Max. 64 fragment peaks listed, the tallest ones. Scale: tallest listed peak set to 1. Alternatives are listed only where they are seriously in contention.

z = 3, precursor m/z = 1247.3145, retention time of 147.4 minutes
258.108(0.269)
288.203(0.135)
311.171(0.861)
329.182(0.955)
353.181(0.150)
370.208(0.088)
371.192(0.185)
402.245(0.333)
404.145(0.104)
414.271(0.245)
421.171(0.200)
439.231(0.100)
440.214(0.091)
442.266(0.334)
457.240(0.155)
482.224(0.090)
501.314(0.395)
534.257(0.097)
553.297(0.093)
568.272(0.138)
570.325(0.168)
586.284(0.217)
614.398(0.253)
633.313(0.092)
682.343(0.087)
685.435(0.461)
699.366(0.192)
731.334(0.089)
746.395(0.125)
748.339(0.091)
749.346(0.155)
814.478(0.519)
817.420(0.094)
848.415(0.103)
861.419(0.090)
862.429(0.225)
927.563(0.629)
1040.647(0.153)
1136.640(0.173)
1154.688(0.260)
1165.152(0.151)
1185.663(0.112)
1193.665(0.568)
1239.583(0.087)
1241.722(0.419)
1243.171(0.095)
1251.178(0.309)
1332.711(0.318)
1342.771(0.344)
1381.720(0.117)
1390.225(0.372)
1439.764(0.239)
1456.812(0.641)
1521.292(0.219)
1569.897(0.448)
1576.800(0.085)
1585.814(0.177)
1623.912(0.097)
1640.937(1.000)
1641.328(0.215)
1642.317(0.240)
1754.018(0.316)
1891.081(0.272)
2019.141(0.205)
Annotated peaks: 258.108 [QE internal], 288.203 [y2], 311.171 [b3-H2O], 329.182 [b3], 353.181 [IQE-H2O internal], 370.208 [QIQ internal], 371.192 [IQE internal], 402.245 [y3], 414.271 [a4], 421.171 [QEY internal], 442.266 [b4], 457.240 [SQIQ internal], 501.314 [y4], 534.257 [IQEY internal], 553.297 [b5-NH3], 570.325 [b5], 614.398 [y5], 682.343 [b6-NH3], 685.435 [y6], 699.366 [b6], 814.478 [y7], 862.429 [b7], 927.563 [y8], 1040.647 [y9], 1136.640 [y21 2+], 1154.688 [y10], 1165.152 [y22 2+], 1193.665 [y23 2+], 1239.583 [b10], 1241.722 [y11], 1251.178 [y24 2+], 1332.711 [y25 2+], 1342.771 [y12], 1381.720 [y26-NH3 2+], 1390.225 [y26 2+], 1439.764 [y27 2+], 1456.812 [y13], 1521.292 [y28 2+], 1569.897 [y14], 1576.800 [y29-H2O 2+], 1585.814 [y29 2+], 1623.912 [y15-NH3], 1640.937 [y15], 1641.328 [y30-NH3 2+], 1754.018 [y16], 1891.081 [y17], 2019.141 [y18]
Best match: ISQIQEYVDYN(deam)GGPGVQHIALNTSNIIEAIVNLR
P(correct): 0.99
Other possibilities: none close
PTMs: deamidation on N11
Calculated monoisotopic mass: 3738.9217 Da
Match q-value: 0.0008
Source protein: 4-hydroxyphenylpyruvate dioxygenase (hpda, A0A8C4GVK9)
Taxon: Dicentrarchus labrax
Measured neutral mass: 3738.922 Da
Order taken from the database: I1-Q3, P14-V16, L33-R34

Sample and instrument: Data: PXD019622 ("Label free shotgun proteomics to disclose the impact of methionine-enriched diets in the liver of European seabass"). The sample material stems from Dicentrarchus labrax. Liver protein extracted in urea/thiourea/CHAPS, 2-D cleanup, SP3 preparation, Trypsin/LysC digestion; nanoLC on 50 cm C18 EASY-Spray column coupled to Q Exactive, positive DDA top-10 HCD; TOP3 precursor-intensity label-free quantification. The peptides result from digestion with trypsin. Measurements were performed with Q Exactive as the instrument.